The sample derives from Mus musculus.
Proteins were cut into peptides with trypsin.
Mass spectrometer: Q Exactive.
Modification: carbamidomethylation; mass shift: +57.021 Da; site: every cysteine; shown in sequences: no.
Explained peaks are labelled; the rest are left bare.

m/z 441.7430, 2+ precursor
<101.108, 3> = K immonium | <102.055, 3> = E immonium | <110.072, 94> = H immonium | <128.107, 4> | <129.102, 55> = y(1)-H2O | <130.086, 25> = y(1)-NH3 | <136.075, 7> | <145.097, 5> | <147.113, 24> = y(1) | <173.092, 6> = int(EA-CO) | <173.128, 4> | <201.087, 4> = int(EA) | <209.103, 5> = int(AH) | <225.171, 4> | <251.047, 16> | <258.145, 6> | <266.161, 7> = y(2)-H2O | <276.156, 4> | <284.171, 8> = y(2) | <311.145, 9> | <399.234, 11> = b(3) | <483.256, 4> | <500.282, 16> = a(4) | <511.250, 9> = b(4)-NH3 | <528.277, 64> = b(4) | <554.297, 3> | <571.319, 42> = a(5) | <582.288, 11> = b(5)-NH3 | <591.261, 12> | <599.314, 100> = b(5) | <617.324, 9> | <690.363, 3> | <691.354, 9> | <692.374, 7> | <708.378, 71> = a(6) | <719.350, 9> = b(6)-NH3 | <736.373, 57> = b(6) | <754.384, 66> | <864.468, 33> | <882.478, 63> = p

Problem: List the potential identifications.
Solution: RLEEAHK
Confidence in the match: probable, 95%
Other candidates: none in contention

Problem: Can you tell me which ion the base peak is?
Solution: The signal at m/z 599.314 corresponds to b(5), namely the first 5 residues (RLEEA), charge 1+.

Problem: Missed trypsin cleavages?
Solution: Yes, 1; the enzyme did not cut after R1.